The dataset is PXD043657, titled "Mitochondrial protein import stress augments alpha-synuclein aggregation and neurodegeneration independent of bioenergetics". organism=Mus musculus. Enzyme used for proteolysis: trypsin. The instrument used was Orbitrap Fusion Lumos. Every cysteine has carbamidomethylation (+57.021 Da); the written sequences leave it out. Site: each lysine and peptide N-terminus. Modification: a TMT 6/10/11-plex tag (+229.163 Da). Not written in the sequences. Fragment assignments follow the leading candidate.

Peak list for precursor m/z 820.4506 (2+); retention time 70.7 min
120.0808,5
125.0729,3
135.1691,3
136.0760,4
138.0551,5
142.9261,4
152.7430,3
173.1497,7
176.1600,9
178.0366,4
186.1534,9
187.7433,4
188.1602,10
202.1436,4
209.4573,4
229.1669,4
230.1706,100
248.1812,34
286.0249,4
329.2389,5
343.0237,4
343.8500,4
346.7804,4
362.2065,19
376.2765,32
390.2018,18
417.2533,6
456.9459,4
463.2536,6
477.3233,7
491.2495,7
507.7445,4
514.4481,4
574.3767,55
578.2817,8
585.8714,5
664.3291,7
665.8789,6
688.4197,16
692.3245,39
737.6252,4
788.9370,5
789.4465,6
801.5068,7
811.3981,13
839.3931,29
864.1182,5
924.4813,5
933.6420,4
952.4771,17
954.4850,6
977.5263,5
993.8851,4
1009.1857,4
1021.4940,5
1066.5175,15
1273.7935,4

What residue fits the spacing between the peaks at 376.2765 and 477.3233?
With a residue mass of 101.0477, threonine (T) matches the gap of 101.0468.

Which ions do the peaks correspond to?
376.28: y1 +K, 477.32: y2 +T, 574.38: y3 +P, 688.42: y4 +N, 801.51: y5 +L, 390.20: b1 +C, 491.25: b2 +T, 578.28: b3 +S, 692.32: b4 +N, 839.39: b5 +F, 952.48: b6 +L, 1066.52: b7 +N, 362.21: a1, 463.25: a2, 664.33: a4, 811.40: a5, 924.48: a6, 120.08: imm. F, 230.17: cleaved tag

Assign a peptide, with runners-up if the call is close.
{"CTSNFLNPTK": "99%"}

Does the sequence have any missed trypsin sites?
Count: 0.

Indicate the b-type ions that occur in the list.
b1, b2, b3, b4, b5, b6 and b7.

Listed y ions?
y1, y2, y3, y4 and y5.